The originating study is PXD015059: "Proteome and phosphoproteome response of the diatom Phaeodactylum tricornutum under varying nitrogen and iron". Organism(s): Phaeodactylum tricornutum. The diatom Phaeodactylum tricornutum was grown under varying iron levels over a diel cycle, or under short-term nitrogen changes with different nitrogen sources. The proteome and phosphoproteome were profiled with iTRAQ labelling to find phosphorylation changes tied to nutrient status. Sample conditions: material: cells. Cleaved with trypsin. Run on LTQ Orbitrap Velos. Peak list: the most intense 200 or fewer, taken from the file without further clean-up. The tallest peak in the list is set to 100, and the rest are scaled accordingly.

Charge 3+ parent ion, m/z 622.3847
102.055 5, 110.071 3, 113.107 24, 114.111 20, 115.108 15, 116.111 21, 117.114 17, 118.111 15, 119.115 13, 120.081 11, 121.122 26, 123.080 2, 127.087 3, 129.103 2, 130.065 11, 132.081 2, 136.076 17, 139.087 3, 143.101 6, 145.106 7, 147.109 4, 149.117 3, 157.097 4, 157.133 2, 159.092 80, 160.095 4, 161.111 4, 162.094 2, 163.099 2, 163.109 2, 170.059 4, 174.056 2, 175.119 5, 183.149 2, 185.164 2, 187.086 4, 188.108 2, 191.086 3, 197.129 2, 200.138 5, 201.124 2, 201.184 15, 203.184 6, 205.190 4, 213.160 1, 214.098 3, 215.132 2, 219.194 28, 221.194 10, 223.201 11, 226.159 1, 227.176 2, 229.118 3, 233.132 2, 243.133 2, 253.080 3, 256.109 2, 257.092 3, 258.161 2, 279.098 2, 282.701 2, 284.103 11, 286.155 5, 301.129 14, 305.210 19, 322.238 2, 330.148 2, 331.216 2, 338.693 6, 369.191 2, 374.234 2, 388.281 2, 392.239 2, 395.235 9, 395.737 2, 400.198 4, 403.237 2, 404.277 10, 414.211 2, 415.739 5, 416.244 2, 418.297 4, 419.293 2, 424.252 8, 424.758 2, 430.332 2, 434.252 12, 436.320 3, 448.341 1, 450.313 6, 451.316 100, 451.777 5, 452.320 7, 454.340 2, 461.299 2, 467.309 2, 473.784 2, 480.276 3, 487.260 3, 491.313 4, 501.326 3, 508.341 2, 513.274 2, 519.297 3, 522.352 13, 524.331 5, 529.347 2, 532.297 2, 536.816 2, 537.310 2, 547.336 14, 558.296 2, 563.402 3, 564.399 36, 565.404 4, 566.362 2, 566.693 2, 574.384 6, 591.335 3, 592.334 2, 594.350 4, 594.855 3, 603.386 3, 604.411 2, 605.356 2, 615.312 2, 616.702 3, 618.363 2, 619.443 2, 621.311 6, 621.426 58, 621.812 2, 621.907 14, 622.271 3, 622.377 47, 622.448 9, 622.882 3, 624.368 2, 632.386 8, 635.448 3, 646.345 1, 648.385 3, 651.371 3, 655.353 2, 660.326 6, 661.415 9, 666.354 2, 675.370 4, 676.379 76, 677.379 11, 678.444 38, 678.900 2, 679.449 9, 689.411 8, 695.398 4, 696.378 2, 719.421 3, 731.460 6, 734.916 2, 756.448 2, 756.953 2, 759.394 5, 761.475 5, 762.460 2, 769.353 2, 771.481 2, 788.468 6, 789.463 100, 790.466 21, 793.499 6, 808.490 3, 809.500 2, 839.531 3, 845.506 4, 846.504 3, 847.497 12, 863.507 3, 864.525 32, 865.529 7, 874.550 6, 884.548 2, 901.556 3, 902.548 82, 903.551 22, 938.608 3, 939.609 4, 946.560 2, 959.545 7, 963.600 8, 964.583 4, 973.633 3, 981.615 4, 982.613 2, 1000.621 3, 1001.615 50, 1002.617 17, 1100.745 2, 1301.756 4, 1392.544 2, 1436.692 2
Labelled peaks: 451.316 y(1) +K(+304.21), 226.159 y(1)++, 564.399 y(2) +I, 282.701 y(2)++, 678.444 y(3) +N, 864.525 y(4) +W, 963.600 y(5) +V, 434.252 b(1) +(+304.21)-E, 547.336 b(2) +L, 676.379 b(3) +E, 789.463 b(4) +L, 902.548 b(5) +L, 1001.615 b(6) +V, 661.415 y(3)-NH3, 331.216 y(3)-NH3++, 847.497 y(4)-NH3, 424.252 y(4)-NH3++, 946.560 y(5)-NH3, 473.784 y(5)-NH3++, 884.548 b(5)-H2O, 648.385 a(3), 874.550 a(5), 616.702 precursor-NH3+++, 622.377 precursor+++, 185.164 int LV-CO, 213.160 int LV, 227.176 int LL, 243.133 int LE, 258.161 int VW-CO, 286.155 int VW, 301.129 int WN, 400.198 int VWN, 414.211 int WNI, 102.055 imm(E), 159.092 imm(W), 305.210 tag ion, 113.107 reporter ion, 114.111 reporter ion, 115.108 reporter ion, 116.111 reporter ion, 117.114 reporter ion, 118.111 reporter ion, 119.115 reporter ion, 121.122 reporter ion, 160.095 imm(W) 13C, 424.758 y(4)-NH3++ 13C, 452.320 y(1) 13C, 565.404 y(2) 13C, 677.379 b(3) 13C, 679.449 y(3) 13C, 790.466 b(4) 13C, 865.529 y(4) 13C, 903.551 b(5) 13C, 1002.617 b(6) 13C
Putative IDs:
1) (+304.21)-ELELLVWNIK(+304.21) - confident, 99%
Monoisotopic mass: 1864.1283 Da
Mass error: +2.1 ppm
Cleavages seen: 9 of 9
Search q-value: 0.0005
Order taken from the database: none